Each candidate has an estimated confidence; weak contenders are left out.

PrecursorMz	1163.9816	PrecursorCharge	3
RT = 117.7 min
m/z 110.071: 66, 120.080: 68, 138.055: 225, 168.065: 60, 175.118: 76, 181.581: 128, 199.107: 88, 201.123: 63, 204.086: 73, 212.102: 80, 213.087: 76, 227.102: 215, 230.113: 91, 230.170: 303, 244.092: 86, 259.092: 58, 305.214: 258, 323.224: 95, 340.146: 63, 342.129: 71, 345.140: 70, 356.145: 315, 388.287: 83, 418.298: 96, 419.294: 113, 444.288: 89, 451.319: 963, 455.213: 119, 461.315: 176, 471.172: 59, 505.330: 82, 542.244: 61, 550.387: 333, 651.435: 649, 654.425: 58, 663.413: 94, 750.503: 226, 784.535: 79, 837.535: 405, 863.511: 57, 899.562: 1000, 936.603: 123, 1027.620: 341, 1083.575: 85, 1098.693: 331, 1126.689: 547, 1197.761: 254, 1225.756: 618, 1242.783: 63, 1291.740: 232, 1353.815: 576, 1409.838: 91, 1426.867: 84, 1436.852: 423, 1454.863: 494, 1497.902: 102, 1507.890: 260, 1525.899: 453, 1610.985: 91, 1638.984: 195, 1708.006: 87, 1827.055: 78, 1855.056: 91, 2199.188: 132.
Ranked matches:
1. [+304.2071]-RPLIDQVVQTALSETQDPEEVSVTVK[+304.2071] (very high)
Mods: a TMTpro tag on the N-terminus and a TMTpro tag on K26 | Formula: C140[13C]14H259N35[15N]4O51 | Precursor mass error: +0.2 ppm | Backbone bonds with an ion: 19 of 25 | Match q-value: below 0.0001
Fragment annotation:
m/z 110.071: 66 = none, 120.080: 68 = none, 138.055: 225 = none, 168.065: 60 = none, 175.118: 76 = none, 181.581: 128 = none, 199.107: 88 = internal-PE-CO, 201.123: 63 = internal-LS, 204.086: 73 = none, 212.102: 80 = internal-QT-H2O, 213.087: 76 = internal-DP, 227.102: 215 = internal-PE, 230.113: 91 = internal-QT, 230.170: 303 = none, 244.092: 86 = internal-DQ, 259.092: 58 = internal-EE, 305.214: 258 = cleaved tag, 323.224: 95 = none, 340.146: 63 = none, 342.129: 71 = internal-DPE, 345.140: 70 = internal-TQD, 356.145: 315 = internal-PEE, 388.287: 83 = none, 418.298: 96 = none, 419.294: 113 = none, 444.288: 89 = none, 451.319: 963 = y1+, 455.213: 119 = internal-PEEV, 461.315: 176 = b1+, 471.172: 59 = internal-DPEE, 505.330: 82 = none, 542.244: 61 = internal-PEEVS, 550.387: 333 = y2+, 651.435: 649 = y3+, 654.425: 58 = b3-NH3+, 663.413: 94 = none, 750.503: 226 = y4+, 784.535: 79 = b4+, 837.535: 405 = y5+, 863.511: 57 = b13++, 899.562: 1000 = b5+, 936.603: 123 = y6+, 1027.620: 341 = b6+, 1083.575: 85 = none, 1098.693: 331 = a7+, 1126.689: 547 = b7+, 1197.761: 254 = a8+, 1225.756: 618 = b8+, 1242.783: 63 = none, 1291.740: 232 = y9+, 1353.815: 576 = b9+, 1409.838: 91 = none, 1426.867: 84 = a10+, 1436.852: 423 = b10-H2O+, 1454.863: 494 = b10+, 1497.902: 102 = a11+, 1507.890: 260 = b11-H2O+, 1525.899: 453 = b11+, 1610.985: 91 = a12+, 1638.984: 195 = b12+, 1708.006: 87 = b13-H2O+, 1827.055: 78 = a14+, 1855.056: 91 = b14+, 2199.188: 132 = b17+.

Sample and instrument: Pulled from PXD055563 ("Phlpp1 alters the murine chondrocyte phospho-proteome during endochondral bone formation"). The sample is from Mus musculus. Conditions of this sample: material: chondrocytes; extract: total protein (unenriched); fraction: 06. Digest: trypsin. The instrument was Orbitrap Fusion Lumos.